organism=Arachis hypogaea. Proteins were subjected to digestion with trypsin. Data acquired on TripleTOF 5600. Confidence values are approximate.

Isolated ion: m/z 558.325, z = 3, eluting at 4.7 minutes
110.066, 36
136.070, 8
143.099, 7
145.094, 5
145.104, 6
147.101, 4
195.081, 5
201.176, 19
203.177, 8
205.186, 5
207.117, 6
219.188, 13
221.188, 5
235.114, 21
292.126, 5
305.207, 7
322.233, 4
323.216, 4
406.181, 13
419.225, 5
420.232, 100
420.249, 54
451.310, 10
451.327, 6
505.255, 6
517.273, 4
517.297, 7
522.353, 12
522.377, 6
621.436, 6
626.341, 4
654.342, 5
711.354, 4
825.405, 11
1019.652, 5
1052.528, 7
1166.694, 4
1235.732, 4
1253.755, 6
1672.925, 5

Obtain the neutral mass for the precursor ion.
Multiplying (m/z − 1.00728) by 3 gives a neutral mass of 1671.953 Da.

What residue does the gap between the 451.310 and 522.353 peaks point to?
Between the peaks lies a gap of 71.043, matching alanine (A), for which the residue mass is 71.037.

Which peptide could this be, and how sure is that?
(+304.21)-DPHGNVQVAK(+304.21) (almost certain, 99%)

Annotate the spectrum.
305.207: cleaved tag
406.181: PHGN internal
420.232: b1
451.310: y1
517.297: b2
522.353: y2
626.341: a3
654.342: b3
711.354: b4
825.405: b5
1052.528: b7

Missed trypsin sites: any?
There are none.

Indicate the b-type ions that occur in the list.
b1, b2, b3, b4, b5 and b7.

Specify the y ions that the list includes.
y1 and y2.